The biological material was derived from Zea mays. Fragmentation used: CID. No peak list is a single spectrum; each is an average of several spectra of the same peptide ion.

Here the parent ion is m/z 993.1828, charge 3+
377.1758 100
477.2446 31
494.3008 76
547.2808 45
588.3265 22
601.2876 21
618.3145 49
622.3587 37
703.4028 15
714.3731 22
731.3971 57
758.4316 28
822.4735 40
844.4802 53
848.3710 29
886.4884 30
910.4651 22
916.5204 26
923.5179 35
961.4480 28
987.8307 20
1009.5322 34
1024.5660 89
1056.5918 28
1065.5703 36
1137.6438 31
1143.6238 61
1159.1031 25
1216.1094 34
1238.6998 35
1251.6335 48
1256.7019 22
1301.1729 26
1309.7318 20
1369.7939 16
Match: TFQVADGELSYVVQMATITTSLQPHLK (confidence 99%)
Modifications: none | Molecular formula: C133H213N33O42S | Cleavages seen: 14 of 26 | Order not fixed by the main ion series: T1-F2, D6-E8, S10-M15, S21-L22, P24-K27
Assigned peaks:
377.18: b3
1024.57: y9
494.30: y4
1251.63: y23 2+
547.28: b5
822.47: y7
622.36: y5
1065.57: y19 2+
1238.70: y11
923.52: y8
1216.11: y22 2+
1137.64: y10
848.37: b8
961.45: b9
1301.17: y24 2+
910.47: y25 3+
1309.73: y12